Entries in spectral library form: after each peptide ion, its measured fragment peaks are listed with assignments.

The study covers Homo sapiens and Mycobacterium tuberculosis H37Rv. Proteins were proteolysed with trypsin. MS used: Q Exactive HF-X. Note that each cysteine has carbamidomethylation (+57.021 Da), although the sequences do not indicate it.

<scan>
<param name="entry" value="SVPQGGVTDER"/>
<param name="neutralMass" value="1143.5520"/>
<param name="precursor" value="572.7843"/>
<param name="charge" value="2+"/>
<MZ>701.366 479.734 733.349 185.165 304.161 226.119 700.362 958.460 931.479 159.113 213.160 254.150 230.114 723.861 567.289 861.409 567.625 175.119 119.082 187.108 844.382 177.103 471.221 129.103 655.306 101.072 422.201 115.087 198.124 120.081 715.349 136.076 930.474 520.242 351.690 676.327 639.295 244.166 1114.778 813.400</MZ>
<intensity>100 94 83 67 63 53 43 42 41 39 39 35 26 23 23 22 21 21 20 19 18 18 17 17 15 15 15 15 14 13 13 13 12 11 11 10 10 9 9 8</intensity>
<ann>"" "y9 2+" "y7" "" "y2" "PQ internal" "" "y9" "" "a2" "" "" "" "" "" "y8" "" "y1" "" "b2" "y8-NH3" "" "y9-NH3 2+" "" "" "Q immonium" "y8-H2O 2+" "" "PQ-CO internal" "" "" "" "" "y4" "" "y6" "" "" "" ""</ann>
</scan>
ID confidence: confident, 99%

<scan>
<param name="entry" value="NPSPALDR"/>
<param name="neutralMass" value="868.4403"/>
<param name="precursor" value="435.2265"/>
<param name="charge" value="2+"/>
<MZ>571.320 175.119 212.103 286.164 658.354 474.268 290.146 418.201 427.202 314.164 155.082 195.077 110.072 403.231 391.162 157.097 320.125 265.083 282.109 684.344 490.264 254.150 185.093 159.092 195.088 292.130 120.081 129.102 184.109 147.113 378.208 338.805 340.801 264.099 320.675 130.087 738.341 375.238 342.675 422.678</MZ>
<intensity>100 37 37 33 29 28 27 26 25 25 25 23 22 19 18 17 16 15 15 14 14 14 14 12 12 9 9 8 8 7 7 6 6 6 6 6 6 6 5 5</intensity>
<ann>"y5" "y1" "b2" "y5 2+" "y6" "y4" "y2" "" "" "" "" "b2-NH3" "" "y3" "" "PS-CO internal" "" "" "b3-NH3" "" "" "" "PS internal" "" "" "" "" "" "a2" "" "y7 2+" "" "" "" "y6-H2O 2+" "" "" "" "" ""</ann>
</scan>
ID confidence: confident, 99%

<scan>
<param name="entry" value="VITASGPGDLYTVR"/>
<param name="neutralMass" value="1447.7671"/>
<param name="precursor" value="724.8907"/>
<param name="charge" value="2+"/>
<MZ>1236.621 185.165 977.505 1064.538 920.483 390.198 213.160 1135.579 460.745 651.383 707.322 538.264 147.113 307.163 314.207 276.155 335.158 175.119 129.102 296.197 136.076 306.160 373.171 120.081 334.155 173.092 449.201 159.092 244.093 806.395 375.234 258.145 130.065 432.175 1113.874 215.139 561.216 537.267 489.255 197.128</MZ>
<intensity>100 97 95 95 91 68 67 51 41 40 30 29 24 23 22 22 22 20 20 20 19 19 19 19 18 18 18 17 17 14 14 13 13 12 12 12 12 11 11 11</intensity>
<ann>"y12" "a2" "y9" "y10" "y8" "" "b2" "y11" "y8 2+" "y5" "" "" "" "" "b3" "" "" "y1" "" "b3-H2O" "Y immonium" "" "" "" "" "TA internal" "GDLY internal" "" "" "" "y3" "" "" "" "" "IT internal" "" "" "y9 2+" "IT-H2O internal"</ann>
</scan>
ID confidence: confident, 99%